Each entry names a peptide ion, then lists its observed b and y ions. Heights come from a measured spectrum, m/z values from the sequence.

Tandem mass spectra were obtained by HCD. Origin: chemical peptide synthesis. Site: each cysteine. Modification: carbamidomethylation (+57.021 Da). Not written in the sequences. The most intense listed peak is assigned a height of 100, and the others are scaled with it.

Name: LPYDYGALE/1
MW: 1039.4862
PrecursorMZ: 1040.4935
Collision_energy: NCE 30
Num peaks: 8
211.144 29 b2
261.145 29 y2
374.207 21 b3
489.234 100 b4
652.298 33 b5
780.356 68 b7
893.440 22 b8
927.409 25 y8

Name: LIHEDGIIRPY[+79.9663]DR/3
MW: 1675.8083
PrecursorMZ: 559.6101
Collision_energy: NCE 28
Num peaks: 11
175.119 12 y1
227.175 5 b2
364.234 10 b3
524.301 5 b9^2
535.263 22 y8^2
592.777 22 y9^2
608.304 2 b5
630.228 7 y4
657.298 39 y10^2
725.827 100 y11^2
782.369 7 y12^2